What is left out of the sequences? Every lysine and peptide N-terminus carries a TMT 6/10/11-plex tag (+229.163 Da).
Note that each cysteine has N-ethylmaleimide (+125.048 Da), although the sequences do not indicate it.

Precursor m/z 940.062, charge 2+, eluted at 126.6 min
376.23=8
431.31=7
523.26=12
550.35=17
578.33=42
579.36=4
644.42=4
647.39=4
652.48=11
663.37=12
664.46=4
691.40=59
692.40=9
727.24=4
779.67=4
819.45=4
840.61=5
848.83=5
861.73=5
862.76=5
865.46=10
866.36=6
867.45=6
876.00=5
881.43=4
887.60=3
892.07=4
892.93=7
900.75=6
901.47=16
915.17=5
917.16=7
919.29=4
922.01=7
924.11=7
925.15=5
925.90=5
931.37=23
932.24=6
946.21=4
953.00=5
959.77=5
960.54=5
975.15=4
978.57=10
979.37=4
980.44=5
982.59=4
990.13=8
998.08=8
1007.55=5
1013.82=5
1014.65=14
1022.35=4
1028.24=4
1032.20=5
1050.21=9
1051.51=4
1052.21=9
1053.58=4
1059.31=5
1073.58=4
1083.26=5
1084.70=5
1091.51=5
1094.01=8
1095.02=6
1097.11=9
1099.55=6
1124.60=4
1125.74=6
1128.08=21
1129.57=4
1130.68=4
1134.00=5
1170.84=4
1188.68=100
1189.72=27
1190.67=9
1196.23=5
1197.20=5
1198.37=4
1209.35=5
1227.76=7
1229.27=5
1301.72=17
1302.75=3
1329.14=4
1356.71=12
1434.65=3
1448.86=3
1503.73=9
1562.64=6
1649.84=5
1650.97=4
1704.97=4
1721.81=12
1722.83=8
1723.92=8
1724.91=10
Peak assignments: 376.23: y1, 431.31: b2, 523.26: y2, 550.35: a3, 578.33: b3, 579.36: b3 isotope, 652.48: y3, 663.37: a4, 691.40: b4, 692.40: b4 isotope, 865.46: y5, 866.36: y5 isotope, 901.47: b6, 978.57: y6, 1014.65: b7, 1073.58: y7-H2O, 1188.68: y8, 1189.72: y8 isotope, 1227.76: b9, 1301.72: y9, 1302.75: y9 isotope, 1356.71: b10, 1448.86: y10, 1503.73: b11
Proposed sequence: SNFLPLLNVEFK (confidence 99%)
Calculated monoisotopic mass: 1878.1021 Da | Backbone bonds with an ion: 8 of 11 | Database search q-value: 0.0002 | From protein: DENN domain-containing protein 4C (Dennd4c, A6H8H2) | Residues: 1524-1535 | Measured neutral mass: 1878.109 Da | Residues whose order the peaks leave open: S1-N2, P5-L6, N8-V9

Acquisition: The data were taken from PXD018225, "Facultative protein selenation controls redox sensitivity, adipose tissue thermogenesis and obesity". The biological material was derived from Mus musculus. The peptides result from digestion with trypsin. Spectra from LTQ Orbitrap Velos, fragmentation method CID. Fragment masses are of low resolution, good to about 0.5 m/z.